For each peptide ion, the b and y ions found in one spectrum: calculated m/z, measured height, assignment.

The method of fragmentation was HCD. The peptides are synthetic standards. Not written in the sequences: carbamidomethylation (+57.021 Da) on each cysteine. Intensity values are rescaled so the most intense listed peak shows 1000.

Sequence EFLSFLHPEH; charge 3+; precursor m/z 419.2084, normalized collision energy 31
156.077,500 [y1]
260.119,180 [y4(2+)]
277.118,50 [b2]
285.119,120 [y2]
316.661,210 [y5(2+)]
382.172,1000 [y3]
390.202,240 [b3]
433.711,750 [y7(2+)]
477.234,30 [b4]
486.253,40 [b8(2+)]
490.253,110 [y8(2+)]
519.231,270 [y4]
632.315,250 [y5]
779.383,100 [y6]
866.416,150 [y7]

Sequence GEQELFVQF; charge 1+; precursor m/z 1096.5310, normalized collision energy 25
187.071,70 [b2]
294.145,200 [y2]
315.130,170 [b3]
393.213,70 [y3]
444.173,300 [b4]
540.282,130 [y4]
557.257,540 [b5]
653.366,70 [y5]
704.325,1000 [b6]
803.393,930 [b7]
910.467,20 [y7]
931.452,250 [b8]

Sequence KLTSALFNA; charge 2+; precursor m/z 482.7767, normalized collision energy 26
204.098,300 [y2]
242.186,30 [b2]
343.234,60 [b3]
351.166,70 [y3]
381.231,20 [b7(2+)]
430.266,20 [b4]
464.250,10 [y4]
501.303,200 [b5]
614.387,1000 [b6]
761.456,490 [b7]
875.499,90 [b8]

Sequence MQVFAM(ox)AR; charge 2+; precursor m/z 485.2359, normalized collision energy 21
175.119,20 [y1]
246.156,20 [y2]
260.106,810 [b2]
306.152,20 [y5(2+)]
355.686,20 [y6(2+)]
359.175,240 [b3]
393.191,30 [y3]
419.716,70 [y7(2+)]
464.229,150 [y4]
506.243,20 [b4]
611.297,600 [y5]
710.365,1000 [y6]
838.424,100 [y7]

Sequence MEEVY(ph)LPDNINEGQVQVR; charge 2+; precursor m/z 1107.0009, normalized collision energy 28
175.119,60 [y1]
261.090,100 [b2]
274.187,40 [y2]
390.133,220 [b3]
402.246,110 [y3]
489.201,120 [b4]
501.314,60 [y4]
629.373,20 [y5]
684.847,60 [y12(2+)]
686.394,150 [y6]
732.231,280 [b5]
741.389,50 [y13(2+)]
815.437,50 [y7]
845.315,120 [b6]
929.480,180 [y8]
1042.564,40 [y9]
1156.607,110 [y10]
1271.634,50 [y11]
1284.522,40 [b10]
1368.687,1000 [y12]
1481.771,190 [y13]
1724.800,60 [y14]

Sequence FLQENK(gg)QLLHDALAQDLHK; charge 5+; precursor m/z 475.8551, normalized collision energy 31
147.113,620 [y1]
199.132,250 [y3(2+)]
256.645,110 [y4(2+)]
261.160,660 [b2]
284.172,650 [y2]
320.674,80 [y5(2+)]
356.193,230 [y6(2+)]
383.200,150 [y10(3+)]
389.218,160 [b3]
397.256,540 [y3]
412.735,70 [y7(2+)]
420.895,110 [y11(3+)]
458.589,140 [y12(3+)]
501.276,160 [y13(3+)]
505.767,170 [y9(2+)]
512.283,1000 [y4]
518.261,250 [b4]
558.296,150 [b8(2+)]
574.296,860 [y10(2+)]
620.003,100 [y15(3+)]
630.838,360 [y11(2+)]
640.341,640 [y5]
687.380,290 [y12(2+)]
711.378,880 [y6]
743.398,200 [y18(3+)]
751.410,110 [y13(2+)]
776.399,180 [b12(2+)]
824.462,260 [y7]
895.500,180 [y8]
1010.527,190 [y9]
1501.812,60 [y13]

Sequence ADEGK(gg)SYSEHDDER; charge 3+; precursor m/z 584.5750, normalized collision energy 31
175.119,100 [y1]
187.071,520 [b2]
304.162,780 [y2]
316.114,70 [b3]
336.141,150 [y5(2+)]
400.662,40 [y6(2+)]
419.188,80 [y3]
444.178,200 [y7(2+)]
525.710,170 [y8(2+)]
534.215,240 [y4]
569.226,710 [y9(2+)]
609.755,20 [b10(2+)]
615.273,90 [b5]
671.274,230 [y5]
690.295,410 [y10(2+)]
702.305,20 [b6]
718.805,1000 [y11(2+)]
724.782,120 [b12(2+)]
783.327,490 [y12(2+)]
800.317,70 [y6]
840.840,270 [y13(2+)]
887.349,210 [y7]
1050.412,100 [y8]
1137.444,210 [y9]

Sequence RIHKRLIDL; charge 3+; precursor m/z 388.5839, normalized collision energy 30
132.102,200 [y1]
204.129,60 [b3(2+)]
247.129,100 [y2]
268.177,30 [b4(2+)]
270.192,60 [b2]
346.227,190 [b5(2+)]
379.250,40 [y6(2+)]
402.769,140 [b6(2+)]
407.251,60 [b3]
459.311,200 [b7(2+)]
516.825,1000 [b8(2+)]
629.398,40 [y5]
757.493,70 [y6]

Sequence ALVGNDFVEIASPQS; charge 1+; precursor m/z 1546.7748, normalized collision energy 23
331.161,130 [y3]
418.193,50 [y4]
455.261,10 [b5]
570.288,30 [b6]
602.314,50 [y6]
717.357,70 [b7]
731.357,170 [y7]
816.425,220 [b8]
830.425,70 [y8]
945.468,460 [b9]
977.494,40 [y9]
1058.552,730 [b10]
1092.521,10 [y10]
1129.589,660 [b11]
1206.564,20 [y11]
1216.621,1000 [b12]
1263.585,60 [y12]
1313.674,10 [b13]
1362.654,30 [y13]
1441.732,110 [b14]

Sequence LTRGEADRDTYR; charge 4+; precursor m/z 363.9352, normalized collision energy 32
175.119,290 [y1]
338.182,90 [y2]
355.683,300 [y5(2+)]
413.534,100 [y10(3+)]
439.230,230 [y3]
447.216,1000 [y11(3+)]
448.715,150 [y7(2+)]
513.236,40 [y8(2+)]
541.747,340 [y9(2+)]
554.257,190 [y4]

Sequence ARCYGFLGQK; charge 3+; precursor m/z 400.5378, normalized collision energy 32
147.113,420 [y1]
194.592,30 [b3(2+)]
223.142,70 [y4(2+)]
228.146,210 [b2]
275.171,100 [y2]
296.676,10 [y5(2+)]
304.634,40 [b5(2+)]
332.193,1000 [y3]
388.176,360 [b3]
445.277,730 [y4]
551.240,80 [b4]
592.345,150 [y5]
608.261,780 [b5]
649.367,110 [y6]
755.329,270 [b6]

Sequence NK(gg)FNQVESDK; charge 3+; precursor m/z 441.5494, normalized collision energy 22
147.113,60 [y1]
262.140,20 [y2]
289.145,50 [y5(2+)]
309.653,60 [b4(2+)]
349.172,180 [y3]
353.174,20 [y6(2+)]
357.188,160 [b2]
373.683,200 [b5(2+)]
410.196,30 [y7(2+)]
423.217,50 [b6(2+)]
478.214,1000 [y4]
483.730,90 [y8(2+)]
504.257,70 [b3]
577.283,440 [y5]
604.799,90 [y9(2+)]
618.299,100 [b4]
705.341,60 [y6]
746.358,310 [b5]
819.384,20 [y7]
845.426,10 [b6]

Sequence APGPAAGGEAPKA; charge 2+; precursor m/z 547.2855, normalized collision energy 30
169.097,200 [b2]
218.150,60 [y2]
226.119,130 [b3]
315.166,20 [y7(2+)]
315.203,290 [y3]
323.171,70 [b4]
386.240,80 [y4]
394.208,120 [b5]
434.730,310 [y10(2+)]
463.241,210 [y11(2+)]
465.246,60 [b6]
502.762,20 [b12(2+)]
511.767,1000 [y12(2+)]
522.267,40 [b7]
572.304,40 [y6]
629.325,270 [y7]
700.362,200 [y8]
708.331,160 [b9]
771.400,120 [y9]
779.368,320 [b10]
868.452,140 [y10]
925.474,470 [y11]
1022.527,30 [y12]